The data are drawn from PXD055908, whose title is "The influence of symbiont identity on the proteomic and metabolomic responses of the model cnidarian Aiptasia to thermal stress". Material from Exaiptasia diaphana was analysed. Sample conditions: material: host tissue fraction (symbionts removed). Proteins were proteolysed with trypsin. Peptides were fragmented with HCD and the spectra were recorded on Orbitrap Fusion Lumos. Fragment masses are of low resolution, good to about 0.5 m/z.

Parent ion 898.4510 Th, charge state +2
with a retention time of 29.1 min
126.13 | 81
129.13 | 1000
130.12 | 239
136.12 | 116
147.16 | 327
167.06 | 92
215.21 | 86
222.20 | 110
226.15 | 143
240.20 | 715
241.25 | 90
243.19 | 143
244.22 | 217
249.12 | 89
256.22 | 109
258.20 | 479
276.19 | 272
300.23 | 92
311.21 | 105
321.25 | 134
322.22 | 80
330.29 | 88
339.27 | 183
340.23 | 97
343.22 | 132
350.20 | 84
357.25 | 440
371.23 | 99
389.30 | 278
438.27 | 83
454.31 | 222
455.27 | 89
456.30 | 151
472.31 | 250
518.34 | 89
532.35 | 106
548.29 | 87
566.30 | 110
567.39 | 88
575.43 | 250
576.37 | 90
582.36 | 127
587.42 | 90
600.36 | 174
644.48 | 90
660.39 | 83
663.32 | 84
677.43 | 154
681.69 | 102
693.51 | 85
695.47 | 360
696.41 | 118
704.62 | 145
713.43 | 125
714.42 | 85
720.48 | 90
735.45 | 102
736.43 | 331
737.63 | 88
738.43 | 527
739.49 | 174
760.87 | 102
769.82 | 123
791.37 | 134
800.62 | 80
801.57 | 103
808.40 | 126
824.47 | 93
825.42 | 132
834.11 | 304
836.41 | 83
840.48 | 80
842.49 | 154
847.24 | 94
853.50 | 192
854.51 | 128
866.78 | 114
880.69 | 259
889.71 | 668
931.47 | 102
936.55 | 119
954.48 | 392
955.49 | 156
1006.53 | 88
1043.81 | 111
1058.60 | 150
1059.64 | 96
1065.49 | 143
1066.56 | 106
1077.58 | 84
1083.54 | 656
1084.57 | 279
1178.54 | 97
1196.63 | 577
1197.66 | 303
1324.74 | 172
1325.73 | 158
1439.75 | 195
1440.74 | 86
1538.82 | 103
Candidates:
1. EKVDKLETDYGELEK 0.99
Elemental formula: C78H126N18O30 | Intensity explained: 63% | Bonds covered: 14 of 14 | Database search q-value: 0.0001 | From protein: Uncharacterized protein (A0A913XA20) | Position in protein: 862-876 | Species: Exaiptasia diaphana
Peaks accounted for: 147.16 is y1; 276.19 is y2; 389.30 is y3; 518.34 is y4; 575.43 is y5; 738.43 is y6; 853.50 is y7; 954.48 is y8; 1083.54 is y9; 1196.63 is y10; 1324.74 is y11; 1439.75 is y12; 1538.82 is y13; 834.11 is y14 2+; 258.20 is b2; 357.25 is b3; 472.31 is b4; 600.36 is b5; 713.43 is b6; 842.49 is b7; 1058.60 is b9; 129.13 is y1-H2O; 836.41 is y7-NH3; 1065.49 is y9-H2O; 240.20 is b2-H2O; 339.27 is b3-H2O; 454.31 is b4-H2O; 582.36 is b5-H2O; 695.47 is b6-H2O; 824.47 is b7-H2O; 720.48 is y12 2+ or y6-H2O; 889.71 is p-H2O 2+; 136.12 is Imm-Y; 576.37 is y5 isotope; 739.49 is y6 isotope; 854.51 is y7 isotope; 955.49 is y8 isotope; 1059.64 is b9 isotope; 1084.57 is y9 isotope; 1197.66 is y10 isotope; 1325.73 is y11 isotope; 1440.74 is y12 isotope